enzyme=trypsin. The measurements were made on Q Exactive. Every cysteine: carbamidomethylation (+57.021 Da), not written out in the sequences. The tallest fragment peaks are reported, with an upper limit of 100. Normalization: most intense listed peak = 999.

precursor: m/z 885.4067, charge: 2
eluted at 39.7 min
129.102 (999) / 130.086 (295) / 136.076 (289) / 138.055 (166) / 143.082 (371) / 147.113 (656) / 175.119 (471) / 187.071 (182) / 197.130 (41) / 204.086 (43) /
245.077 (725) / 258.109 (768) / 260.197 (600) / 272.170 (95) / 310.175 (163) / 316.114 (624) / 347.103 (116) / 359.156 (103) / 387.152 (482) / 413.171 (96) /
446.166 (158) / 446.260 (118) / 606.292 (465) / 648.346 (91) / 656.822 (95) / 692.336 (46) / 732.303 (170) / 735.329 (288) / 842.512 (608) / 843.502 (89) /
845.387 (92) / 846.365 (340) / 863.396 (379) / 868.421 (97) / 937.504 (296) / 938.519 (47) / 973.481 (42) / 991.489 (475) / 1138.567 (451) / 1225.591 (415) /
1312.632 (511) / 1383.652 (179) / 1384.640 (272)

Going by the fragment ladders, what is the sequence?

For precursor m/z 885.4067 and charge 2+: neutral mass 1768.799 Da.

y series (read from the C-terminus; start 19.018, water plus a proton):
y1 147.113: +128.095 = K
y2 260.197: +113.084 = L/I
y 446.260: +186.063 = tentatively W, or A + D, or E + G, order unknown
y 606.292: +160.032 = C(+57.02)
y 735.329: +129.037 = E
y 863.396: +128.067 = Q
y 991.489: +128.093 = K
y 1138.567: +147.078 = F
y 1225.591: +87.024 = S
y 1312.632: +87.041 = S
y 1383.652: +71.020 = A
Remaining mass between the last y ion and MH+: 386.15 = a gap, not read here

Here is the b series, read from the N-terminus and starting from a proton (1.007):
b2 143.082: +142.075 = perhaps A + A
b3 258.109: +115.027 = D
b4 387.152: +129.043 = E

Combined: [gap 142.075]DEASSFKQEC[gap 186.063]LK. These steps give only the mass of each gap. I and L are not distinguished.

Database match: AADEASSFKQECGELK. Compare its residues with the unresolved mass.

- AA: calculated 142.074, observed 142.075
- GE: calculated 186.064, observed 186.063
Peptide mass: 1768.794 Da (calculated).

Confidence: confident, 99%
Fragment annotation: y1-H2O 129.102 | y1-NH3 130.086 | b2 143.082 | y1 147.113 | int AD 187.071 | int DE 245.077 | b3 258.109 | y2 260.197 | int ADE 316.114 | int ECG 347.103 | a4 359.156 | b4 387.152 | y4 446.260 | y5 606.292 | y11++ 656.822 | y12++ 692.336 | y6 735.329 | y7-H2O 845.387 | y7-NH3 846.365 | y7 863.396 | y8-H2O 973.481 | y8 991.489 | y9 1138.567 | y10 1225.591 | y11 1312.632 | y12 1383.652